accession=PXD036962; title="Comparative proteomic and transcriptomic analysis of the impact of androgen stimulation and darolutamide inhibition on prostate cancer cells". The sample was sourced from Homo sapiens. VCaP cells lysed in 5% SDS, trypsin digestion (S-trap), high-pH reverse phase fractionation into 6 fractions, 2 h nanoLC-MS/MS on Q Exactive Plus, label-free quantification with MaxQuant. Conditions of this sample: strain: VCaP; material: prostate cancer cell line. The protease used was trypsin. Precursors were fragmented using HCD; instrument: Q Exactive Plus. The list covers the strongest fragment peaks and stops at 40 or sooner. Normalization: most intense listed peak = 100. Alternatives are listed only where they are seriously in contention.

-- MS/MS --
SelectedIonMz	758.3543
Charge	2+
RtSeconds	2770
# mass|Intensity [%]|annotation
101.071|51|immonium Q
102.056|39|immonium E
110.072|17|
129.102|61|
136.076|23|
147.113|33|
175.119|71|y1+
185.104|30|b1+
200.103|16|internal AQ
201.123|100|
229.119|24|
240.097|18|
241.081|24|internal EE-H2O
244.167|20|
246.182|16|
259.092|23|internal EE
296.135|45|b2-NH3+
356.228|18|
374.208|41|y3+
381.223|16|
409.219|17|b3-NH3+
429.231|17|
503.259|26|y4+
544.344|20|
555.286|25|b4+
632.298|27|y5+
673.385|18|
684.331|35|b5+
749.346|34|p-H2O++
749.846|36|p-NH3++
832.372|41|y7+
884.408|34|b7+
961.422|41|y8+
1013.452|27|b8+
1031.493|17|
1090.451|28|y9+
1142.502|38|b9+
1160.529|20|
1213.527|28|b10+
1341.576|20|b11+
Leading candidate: (fo)-RQLEEAEEEAQR
Confidence in the match: more likely than not, 80%
Alternatives: none found